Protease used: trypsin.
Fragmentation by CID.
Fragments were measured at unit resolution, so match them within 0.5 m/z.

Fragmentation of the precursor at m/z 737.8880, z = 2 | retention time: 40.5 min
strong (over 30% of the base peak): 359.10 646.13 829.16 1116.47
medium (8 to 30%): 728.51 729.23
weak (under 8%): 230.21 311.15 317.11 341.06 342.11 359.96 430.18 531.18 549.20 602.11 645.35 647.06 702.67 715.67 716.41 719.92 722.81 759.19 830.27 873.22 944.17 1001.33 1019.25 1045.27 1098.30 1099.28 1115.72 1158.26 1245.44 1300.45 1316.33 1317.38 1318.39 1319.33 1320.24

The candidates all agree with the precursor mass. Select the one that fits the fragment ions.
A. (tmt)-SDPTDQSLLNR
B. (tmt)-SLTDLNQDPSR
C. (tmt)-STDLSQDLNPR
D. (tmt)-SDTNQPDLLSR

B. Matched b and y ions: 5 for A, 16 for B, 5 for C and 4 for D.

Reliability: 99%
Fragment assignments: 359.10 (y3) | 829.16 (y7) | 944.17 (y8) | 1045.27 (y9) | 1158.26 (y10) | 317.11 (b1) | 430.18 (b2) | 531.18 (b3) | 646.13 (b4) | 759.19 (b5) | 873.22 (b6) | 1001.33 (b7) | 1116.47 (b8) | 1300.45 (b10) | 341.06 (y3-H2O) | 1099.28 (b8-NH3) | 728.51 (parent-H2O++) | 359.96 (y3 13C) | 647.06 (b4 13C) | 830.27 (y7 13C)